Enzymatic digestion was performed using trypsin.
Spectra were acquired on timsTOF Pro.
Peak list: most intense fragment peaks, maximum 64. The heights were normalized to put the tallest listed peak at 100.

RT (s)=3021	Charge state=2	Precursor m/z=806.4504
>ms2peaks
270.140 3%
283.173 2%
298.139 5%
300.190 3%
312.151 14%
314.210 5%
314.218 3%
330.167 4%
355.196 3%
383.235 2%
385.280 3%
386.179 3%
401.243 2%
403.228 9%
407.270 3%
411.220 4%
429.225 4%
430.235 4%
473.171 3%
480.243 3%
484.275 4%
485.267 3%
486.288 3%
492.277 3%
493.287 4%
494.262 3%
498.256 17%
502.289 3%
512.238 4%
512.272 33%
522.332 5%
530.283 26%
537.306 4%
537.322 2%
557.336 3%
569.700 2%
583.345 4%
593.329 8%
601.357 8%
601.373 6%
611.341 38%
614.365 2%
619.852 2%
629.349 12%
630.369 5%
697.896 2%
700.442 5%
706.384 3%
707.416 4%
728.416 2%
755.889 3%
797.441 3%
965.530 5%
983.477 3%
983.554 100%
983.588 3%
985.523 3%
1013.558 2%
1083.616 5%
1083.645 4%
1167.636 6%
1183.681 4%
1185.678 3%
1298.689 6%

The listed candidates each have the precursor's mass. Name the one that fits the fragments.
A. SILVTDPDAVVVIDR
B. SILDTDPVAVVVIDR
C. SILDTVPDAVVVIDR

It's C: SILDTVPDAVVVIDR. Matching b and y ions: 10 for A, 9 for B and 12 for C.

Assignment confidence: 99%
Fragment assignments: 983.55 -> y9, 611.34 -> b6-H2O, 512.27 -> b5-H2O, 530.28 -> b5, 629.35 -> b6, 403.23 -> y3, 601.36 -> a6, 1298.69 -> y12, 601.37 -> y5, 314.21 -> b3, 700.44 -> y6, 965.53 -> y9-H2O, 1183.68 -> y11, 583.35 -> y5-H2O, 411.22 -> b4-H2O, 330.17 -> internal LDT, 485.27 -> y4-NH3, 492.28 -> y9²⁺, 502.29 -> y4, 706.38 -> y13²⁺, 797.44 -> prec-H2O²⁺